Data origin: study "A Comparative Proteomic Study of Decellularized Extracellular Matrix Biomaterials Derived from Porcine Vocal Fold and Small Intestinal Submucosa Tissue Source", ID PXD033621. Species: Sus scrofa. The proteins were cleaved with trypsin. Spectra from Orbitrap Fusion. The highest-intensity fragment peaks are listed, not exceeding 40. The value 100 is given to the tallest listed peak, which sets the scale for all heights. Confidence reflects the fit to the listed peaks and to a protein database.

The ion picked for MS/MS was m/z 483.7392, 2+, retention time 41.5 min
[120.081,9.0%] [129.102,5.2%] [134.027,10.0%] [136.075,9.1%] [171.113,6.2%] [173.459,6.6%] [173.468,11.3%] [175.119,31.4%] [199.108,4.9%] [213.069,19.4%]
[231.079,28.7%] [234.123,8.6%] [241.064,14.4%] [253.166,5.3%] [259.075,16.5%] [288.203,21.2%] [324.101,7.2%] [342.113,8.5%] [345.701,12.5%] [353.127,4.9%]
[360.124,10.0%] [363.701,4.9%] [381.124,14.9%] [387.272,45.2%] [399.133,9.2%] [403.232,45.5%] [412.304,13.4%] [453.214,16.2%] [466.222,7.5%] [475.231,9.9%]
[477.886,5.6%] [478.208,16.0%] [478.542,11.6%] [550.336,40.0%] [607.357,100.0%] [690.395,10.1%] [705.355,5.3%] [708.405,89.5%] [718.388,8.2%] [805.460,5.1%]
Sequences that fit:
#1 C[Carboxymethyl]PTGYVLR (99%)
Chemical formula: C42H67N11O13S
Error: -0.2 ppm
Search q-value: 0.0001
Neutral mass: 965.464 Da
Order not fixed by the main ion series: none
Fragment ions:
a1 134.027
Y immonium 136.075
int(PT-CO) 171.113
y1 175.119
int(PT) 199.108
a2 231.079
b2-H2O 241.064
b2 259.075
y2 288.203
b3-H2O 342.113
y6-H2O(2+) 345.701
b3 360.124
y3 387.272
b4-H2O 399.133
y7(2+) 403.232
p-NH3(2+) 475.231
y4 550.336
y5 607.357
y6-H2O 690.395
y6 708.405
y7 805.460